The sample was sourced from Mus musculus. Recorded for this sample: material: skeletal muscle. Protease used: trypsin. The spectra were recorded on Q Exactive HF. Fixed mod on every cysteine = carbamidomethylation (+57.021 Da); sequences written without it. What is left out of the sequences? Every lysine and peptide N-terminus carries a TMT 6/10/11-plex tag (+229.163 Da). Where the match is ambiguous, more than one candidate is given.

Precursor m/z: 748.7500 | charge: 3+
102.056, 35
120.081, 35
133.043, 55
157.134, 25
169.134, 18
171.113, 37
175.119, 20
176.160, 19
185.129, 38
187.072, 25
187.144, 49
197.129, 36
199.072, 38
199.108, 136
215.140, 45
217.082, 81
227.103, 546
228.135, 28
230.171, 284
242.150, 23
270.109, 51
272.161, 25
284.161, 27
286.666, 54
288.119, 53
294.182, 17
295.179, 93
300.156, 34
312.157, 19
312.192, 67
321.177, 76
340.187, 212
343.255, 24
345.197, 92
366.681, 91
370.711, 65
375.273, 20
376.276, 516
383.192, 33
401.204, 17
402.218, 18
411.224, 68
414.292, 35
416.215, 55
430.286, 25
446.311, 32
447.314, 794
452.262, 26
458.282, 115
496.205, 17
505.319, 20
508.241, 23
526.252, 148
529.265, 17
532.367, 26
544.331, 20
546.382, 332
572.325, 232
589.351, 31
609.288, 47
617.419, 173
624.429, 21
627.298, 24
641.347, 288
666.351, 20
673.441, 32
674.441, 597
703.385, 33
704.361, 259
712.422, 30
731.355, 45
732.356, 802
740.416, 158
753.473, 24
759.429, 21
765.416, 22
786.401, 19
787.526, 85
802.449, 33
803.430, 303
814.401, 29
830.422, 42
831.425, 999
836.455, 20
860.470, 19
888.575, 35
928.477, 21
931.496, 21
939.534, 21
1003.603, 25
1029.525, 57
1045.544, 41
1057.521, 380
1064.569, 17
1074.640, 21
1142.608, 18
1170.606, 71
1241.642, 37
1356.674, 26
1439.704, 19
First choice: DLNCVPEIADTLGAVAK (99%)
Modifications: only the fixed ones; Calculated mass: 2243.2237 Da; Protein's organism: Mus musculus; Neutral mass: 2243.228 Da
Interpreted peaks:
- 102.056: immonium E
- 133.043: immonium C(cam)
- 157.134: IA-CO internal
- 169.134: VP-CO internal
- 171.113: LG internal
- 185.129: IA internal
- 187.072: AD internal
- 187.144: TL-CO internal
- 197.129: VP internal
- 199.072: DT-H2O internal
- 199.108: PE-CO internal
- 215.140: TL internal
- 217.082: DT internal
- 227.103: PE internal
- 228.135: LN internal
- 230.171: intact tag
- 242.150: LGA internal
- 270.109: ADT-H2O internal
- 272.161: TLG internal
- 288.119: ADT internal
- 300.156: IAD internal
- 340.187: PEI internal
- 345.197: b1
- 376.276: y1
- 401.204: IADT internal
- 411.224: PEIA internal
- 430.286: a2
- 447.314: y2
- 458.282: b2
- 526.252: PEIAD internal
- 544.331: a3
- 546.382: y3
- 572.325: b3
- 617.419: y4
- 627.298: PEIADT internal
- 674.441: y5
- 704.361: a4
- 732.356: b4
- 787.526: y6
- 803.430: a5
- 814.401: b5-NH3
- 831.425: b5
- 888.575: y7
- 928.477: b6
- 1003.603: y8
- 1029.525: a7
- 1057.521: b7
- 1074.640: y9
- 1142.608: a8
- 1170.606: b8
- 1241.642: b9
- 1356.674: b10
- 1439.704: b11-H2O